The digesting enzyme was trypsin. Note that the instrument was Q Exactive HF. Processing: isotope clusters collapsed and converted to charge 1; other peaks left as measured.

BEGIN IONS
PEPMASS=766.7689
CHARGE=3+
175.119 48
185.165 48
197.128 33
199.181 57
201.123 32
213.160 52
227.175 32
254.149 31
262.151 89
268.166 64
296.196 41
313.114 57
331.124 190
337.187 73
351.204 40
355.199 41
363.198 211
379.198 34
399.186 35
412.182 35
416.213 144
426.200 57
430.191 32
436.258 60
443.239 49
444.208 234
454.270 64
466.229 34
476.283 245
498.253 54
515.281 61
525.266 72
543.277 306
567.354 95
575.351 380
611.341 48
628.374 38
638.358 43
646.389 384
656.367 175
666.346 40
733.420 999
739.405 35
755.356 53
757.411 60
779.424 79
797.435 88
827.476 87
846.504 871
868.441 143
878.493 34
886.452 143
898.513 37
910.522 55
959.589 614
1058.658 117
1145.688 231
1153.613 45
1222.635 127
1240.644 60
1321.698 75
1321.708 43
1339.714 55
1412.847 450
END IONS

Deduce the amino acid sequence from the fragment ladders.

The precursor ion (m/z 766.7689, charge 3+) has a neutral mass of 2297.285 Da.

Reading the y ions from the C-terminus, with water plus a proton (19.018) as the start:
y1 175.119: +156.101 = R
y2 262.151: +87.032 = S
y3 363.198: +101.047 = T
y4 476.283: +113.085 = L/I
y5 575.351: +99.068 = V
y6 646.389: +71.038 = A
y7 733.420: +87.031 = S
y8 846.504: +113.084 = L/I
y9 959.589: +113.085 = L/I
y10 1058.658: +99.069 = V
y11 1145.688: +87.030 = S
y? 1412.847: +267.159 = an unassigned stretch
Final y -> MH+: 885.45 = an unassigned stretch

b ladder (N-terminus first), start = proton (1.007):
b? 331.124: +330.117 = an unassigned stretch
b? 444.208: +113.084 = L/I
b? 543.277: +99.069 = V
b? 656.367: +113.090 = L/I
b? 757.411: +101.044 = T
b? 886.452: +129.041 = E
b? 1153.613: +267.161 = an unassigned stretch
b? 1240.644: +87.031 = S
b? 1339.714: +99.070 = V

From these steps alone: (330.117 Da)LVLTE(267.161 Da)SVLLSAVLTSR. L stands for leucine or isoleucine, which have the same mass.

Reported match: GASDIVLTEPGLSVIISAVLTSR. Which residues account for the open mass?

- GASD: calculated 330.118, observed 330.117
- PGL: calculated 267.158, observed 267.161
The peptide's calculated mass is 2297.284 Da.

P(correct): 99%
Fragment annotation: 175.119 [y1], 185.165 [IV-CO internal], 199.181 [II-CO internal], 201.123 [LS internal], 213.160 [IV internal], 227.175 [II internal], 262.151 [y2], 268.166 [PGL internal], 313.114 [b4-H2O], 331.124 [b4], 355.199 [PGLS internal], 363.198 [y3], 416.213 [a5], 426.200 [b5-H2O], 444.208 [b5], 476.283 [y4], 515.281 [a6], 525.266 [b6-H2O], 543.277 [b6], 567.354 [PGLSVI internal], 575.351 [y5], 628.374 [y6-H2O], 646.389 [y6], 656.367 [b7], 733.420 [y7], 739.405 [b8-H2O], 757.411 [b8], 846.504 [y8], 868.441 [b9-H2O], 886.452 [b9], 959.589 [y9], 1058.658 [y10], 1145.688 [y11], 1153.613 [b12], 1222.635 [b13-H2O], 1240.644 [b13], 1321.698 [b14-H2O], 1339.714 [b14], 1412.847 [y14]